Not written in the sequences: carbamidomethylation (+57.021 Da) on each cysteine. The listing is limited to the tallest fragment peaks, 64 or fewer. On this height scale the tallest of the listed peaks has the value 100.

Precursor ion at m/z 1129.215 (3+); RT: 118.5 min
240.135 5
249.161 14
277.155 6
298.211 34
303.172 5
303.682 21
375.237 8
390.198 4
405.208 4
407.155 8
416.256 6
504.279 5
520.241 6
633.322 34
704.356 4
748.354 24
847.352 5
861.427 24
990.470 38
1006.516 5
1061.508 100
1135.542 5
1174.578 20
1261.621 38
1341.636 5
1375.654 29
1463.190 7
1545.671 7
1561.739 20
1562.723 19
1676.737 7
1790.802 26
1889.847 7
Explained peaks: y3+ at 375.237, y4+ at 504.279, y5+ at 633.322, y6+ at 748.354, y7+ at 861.427, y8+ at 990.470, y9+ at 1061.508, y10+ at 1174.578, y11+ at 1261.621, y12+ at 1375.654, y13+ at 1561.739, y15+ at 1790.802, y22++ at 1341.636, y25++ at 1463.190, b3+ at 298.211, b7+ at 704.356, int(LY-CO) at 249.161, int(LY) at 277.155, int(YGAD) at 407.155
Sequence: LALYGADYLMQEKVNDWNSIAEIDEESIR, probability 0.99
Mods: none; Theoretical neutral mass: 3384.6184 Da; Intensity explained: 81%; Source protein: Formate acetyltransferase (pfl, Q59934); Organism: Streptococcus mutans; Observed mass: 3384.623 Da

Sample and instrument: The specimen is from Streptococcus mutans serotype C. Conditions of this sample: material: cytoplasmic membrane; medium: Terleckyj defined medium; genotype: wild type. Cleavage enzyme: trypsin. Instrument of acquisition: Q Exactive HF.